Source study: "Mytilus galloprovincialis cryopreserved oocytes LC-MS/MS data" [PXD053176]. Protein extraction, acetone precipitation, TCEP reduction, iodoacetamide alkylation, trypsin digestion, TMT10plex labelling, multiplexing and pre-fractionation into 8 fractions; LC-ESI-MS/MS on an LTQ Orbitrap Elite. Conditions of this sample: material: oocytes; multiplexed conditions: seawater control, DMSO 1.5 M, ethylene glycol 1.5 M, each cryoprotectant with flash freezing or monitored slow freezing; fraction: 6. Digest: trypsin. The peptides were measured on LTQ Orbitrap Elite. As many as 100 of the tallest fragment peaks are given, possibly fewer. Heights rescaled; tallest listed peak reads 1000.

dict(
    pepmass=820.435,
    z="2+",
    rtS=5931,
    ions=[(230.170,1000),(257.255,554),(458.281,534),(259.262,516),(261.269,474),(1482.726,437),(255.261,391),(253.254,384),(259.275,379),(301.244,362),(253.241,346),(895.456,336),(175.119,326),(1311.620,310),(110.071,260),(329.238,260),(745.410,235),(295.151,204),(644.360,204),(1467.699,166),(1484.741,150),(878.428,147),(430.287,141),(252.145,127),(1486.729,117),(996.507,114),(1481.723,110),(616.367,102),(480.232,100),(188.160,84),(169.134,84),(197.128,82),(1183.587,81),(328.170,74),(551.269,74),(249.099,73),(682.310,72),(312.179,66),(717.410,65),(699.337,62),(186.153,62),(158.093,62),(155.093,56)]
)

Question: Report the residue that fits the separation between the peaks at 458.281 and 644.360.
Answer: Peak-to-peak difference 186.079; matches tryptophan (W), residue mass 186.079.

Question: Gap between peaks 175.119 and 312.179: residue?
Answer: That is a gap of 137.060, so it matches histidine (H) (residue mass 137.059).

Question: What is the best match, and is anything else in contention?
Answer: (tmt)-VEWTPVMAGQHR (prob. 0.99)

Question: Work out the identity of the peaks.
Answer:
* 110.071 = H immonium
* 158.093 = y1-NH3+
* 169.134 = int. PV-CO
* 175.119 = y1+
* 197.128 = int. PV
* 230.170 = whole tag
* 295.151 = y2-NH3+
* 301.244 = a1+
* 312.179 = y2+
* 328.170 = int. PVM
* 329.238 = b1+
* 430.287 = a2+
* 458.281 = b2+
* 480.232 = y4-NH3+
* 551.269 = y5-NH3+
* 616.367 = a3+
* 644.360 = b3+
* 682.310 = y6-NH3+
* 699.337 = y6+
* 717.410 = a4+
* 745.410 = b4+
* 878.428 = y8-NH3+
* 895.456 = y8+
* 996.507 = y9+
* 1311.620 = y11+